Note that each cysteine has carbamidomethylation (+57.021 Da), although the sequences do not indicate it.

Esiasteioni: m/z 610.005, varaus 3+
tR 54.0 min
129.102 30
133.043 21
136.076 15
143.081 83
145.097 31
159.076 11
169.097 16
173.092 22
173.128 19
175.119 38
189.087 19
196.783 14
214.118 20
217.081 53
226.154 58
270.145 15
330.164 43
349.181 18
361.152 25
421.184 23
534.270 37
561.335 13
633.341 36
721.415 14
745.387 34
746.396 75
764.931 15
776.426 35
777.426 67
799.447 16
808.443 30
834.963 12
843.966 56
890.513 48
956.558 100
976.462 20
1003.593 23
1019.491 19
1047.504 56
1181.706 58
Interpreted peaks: y(1) +R (175.119), y(3) +MD (421.184), y(4) +I (534.270), y(5) +V (633.341), y(8) +PLL (956.558), y(10) +PK (1181.706), b(2) +AA (143.081), b(3) +A (214.118)
Assignment: AAASSTGTPKPLLVIMDR [highly likely, 90%]
Molecular formula: C79H138N22O25S | Monoisotopic mass: 1826.9924 Da | Explained intensity: 30% | Cleavages seen: 8 of 17 | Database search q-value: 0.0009 | Source protein: SLY1 protein (SMACR_07829, A0A8S8ZNL5) | Residues: 253-270 | Species: Sordaria macrospora

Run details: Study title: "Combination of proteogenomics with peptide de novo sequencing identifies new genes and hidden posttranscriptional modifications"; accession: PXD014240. Origin (species): Sordaria macrospora. Sample details: strain: R19027 (wild type); genotype: wild type; genome: PRJNA391581; material: mycelium; time: 7 days; medium: BMM liquid medium; method: trypsin digestion, pH 8. The protease here was trypsin.